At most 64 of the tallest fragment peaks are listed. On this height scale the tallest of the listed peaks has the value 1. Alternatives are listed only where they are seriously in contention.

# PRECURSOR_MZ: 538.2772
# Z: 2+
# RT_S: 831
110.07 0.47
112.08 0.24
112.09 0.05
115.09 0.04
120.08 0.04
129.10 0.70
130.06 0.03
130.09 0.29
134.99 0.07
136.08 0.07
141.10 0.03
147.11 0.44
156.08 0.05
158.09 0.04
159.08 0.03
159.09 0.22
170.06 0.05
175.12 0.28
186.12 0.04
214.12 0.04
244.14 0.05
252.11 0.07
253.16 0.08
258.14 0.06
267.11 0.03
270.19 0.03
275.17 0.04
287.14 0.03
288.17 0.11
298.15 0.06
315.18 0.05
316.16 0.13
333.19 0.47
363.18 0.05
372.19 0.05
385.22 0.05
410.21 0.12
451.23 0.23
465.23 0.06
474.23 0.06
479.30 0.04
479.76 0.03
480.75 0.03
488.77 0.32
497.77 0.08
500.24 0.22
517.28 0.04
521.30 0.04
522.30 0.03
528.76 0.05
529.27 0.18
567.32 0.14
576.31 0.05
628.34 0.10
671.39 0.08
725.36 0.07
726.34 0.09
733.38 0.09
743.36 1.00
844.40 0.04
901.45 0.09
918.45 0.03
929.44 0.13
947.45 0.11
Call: IRDDKDWK
ID confidence: 0.99
Modifications: none
Mass error: -5.5 ppm
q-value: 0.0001
Organism: Homo sapiens
Order taken from the database: I1-R2
Peak annotations: R-NH3 immonium = 112.09 | y1-H2O = 129.10 | y1-NH3 = 130.09 | y1 = 147.11 | W immonium = 159.09 | b2-NH3 = 253.16 | b2 = 270.19 | y2-H2O = 315.18 | y2-NH3 = 316.16 | y2 = 333.19 | b6-H2O++ = 363.18 | b6++ = 372.19 | b3 = 385.22 | b7++ = 465.23 | b4 = 500.24 | precursor-H2O++ = 529.27 | y4 = 576.31 | b5 = 628.34 | b6-H2O = 725.36 | b6-NH3 = 726.34 | b6 = 743.36 | a7 = 901.45 | b7 = 929.44

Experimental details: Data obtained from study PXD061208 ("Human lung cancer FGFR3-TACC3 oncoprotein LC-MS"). The biological material was derived from Homo sapiens. Conditions of this sample: strain: A549; material: cell lysate immunoprecipitate; extract: anti-FLAG immunoprecipitation. The proteins were cleaved with trypsin. Mass spectrometer Orbitrap Exploris 480, fragmentation HCD.